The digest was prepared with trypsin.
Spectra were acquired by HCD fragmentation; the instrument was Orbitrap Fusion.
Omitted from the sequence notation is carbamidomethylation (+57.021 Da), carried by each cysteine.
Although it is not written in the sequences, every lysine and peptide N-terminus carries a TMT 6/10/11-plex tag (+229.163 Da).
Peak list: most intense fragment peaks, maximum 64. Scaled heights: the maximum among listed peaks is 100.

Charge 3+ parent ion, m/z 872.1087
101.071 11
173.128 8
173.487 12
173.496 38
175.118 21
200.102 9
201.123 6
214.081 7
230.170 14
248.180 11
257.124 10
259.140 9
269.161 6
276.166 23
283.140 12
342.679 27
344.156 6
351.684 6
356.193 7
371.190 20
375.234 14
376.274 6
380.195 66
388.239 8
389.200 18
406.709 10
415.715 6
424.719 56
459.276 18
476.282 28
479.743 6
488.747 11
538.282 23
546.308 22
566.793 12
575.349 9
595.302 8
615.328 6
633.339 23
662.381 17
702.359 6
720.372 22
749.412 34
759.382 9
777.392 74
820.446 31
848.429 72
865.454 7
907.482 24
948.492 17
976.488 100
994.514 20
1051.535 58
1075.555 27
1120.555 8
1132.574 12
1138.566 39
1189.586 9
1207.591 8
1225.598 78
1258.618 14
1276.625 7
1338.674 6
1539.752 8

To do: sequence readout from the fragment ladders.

The precursor has m/z 872.1087 and charge 3+, which gives a neutral mass of 2613.304 Da.

The y ions, taken from the C-terminus, build up from water plus a proton (19.018):
y1 175.118: +156.100 = R
y2 276.166: +101.048 = T
y3 375.234: +99.068 = V
y4 476.282: +101.048 = T
y5 575.349: +99.067 = V
y6 662.381: +87.032 = S
y7 749.412: +87.031 = S
y8 820.446: +71.034 = A
y9 907.482: +87.036 = S
y10 994.514: +87.032 = S
y11 1051.535: +57.021 = G
y12 1138.566: +87.031 = S
y13 1225.598: +87.032 = S
y14 1338.674: +113.076 = L/I
y? 1539.752: +201.078 = a gap that could be N + S
Difference between MH+ and the last y ion: 1074.56 = a stretch that the mass alone does not identify

b ions, from the N-terminus, starting at a proton (1.007):
b2 388.239: +387.232 = a gap that could be A + S, or G + T, after taking off the terminal +229.16
b3 459.276: +71.037 = A
b4 546.308: +87.032 = S
b5 633.339: +87.031 = S
b6 720.372: +87.033 = S
b7 777.392: +57.020 = G
b8 848.429: +71.037 = A
b9 976.488: +128.059 = Q
b10 1075.555: +99.067 = V
b11 1132.574: +57.019 = G
b13 1276.625: +144.051 = a gap that could be G + S

Sequence with mass gaps: [387.232]ASSSGAQVG[144.051]LSSGSSASSVTVTR. L stands for leucine or isoleucine, which have the same mass.

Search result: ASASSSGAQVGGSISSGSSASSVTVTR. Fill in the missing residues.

(tmt)-AS weighs 387.232, for the gap of 387.232.
GS weighs 144.053, for the gap of 144.051.
The peptide's calculated mass is 2613.304 Da.

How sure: 0.99
Assignments:
- immonium Q, 101.071
- int. SI-CO, 173.128
- y1, 175.118
- int. AQ, 200.102
- int. SI, 201.123
- tag ion, 230.170
- int. GAQ, 257.124
- y2-NH3, 259.140
- y2, 276.166
- int. SGAQ, 344.156
- int. GAQV, 356.193
- y3, 375.234
- b2, 388.239
- b3, 459.276
- y4, 476.282
- b4, 546.308
- y5, 575.349
- b5-H2O, 615.328
- b5, 633.339
- y6, 662.381
- b6-H2O, 702.359
- b6, 720.372
- y7, 749.412
- b7-H2O, 759.382
- b7, 777.392
- y8, 820.446
- b8, 848.429
- y9, 907.482
- a9, 948.492
- b9, 976.488
- y10, 994.514
- y11, 1051.535
- b10, 1075.555
- y12-H2O, 1120.555
- b11, 1132.574
- y12, 1138.566
- y13-H2O, 1207.591
- y13, 1225.598
- b13-H2O, 1258.618
- b13, 1276.625
- y14, 1338.674
- y17, 1539.752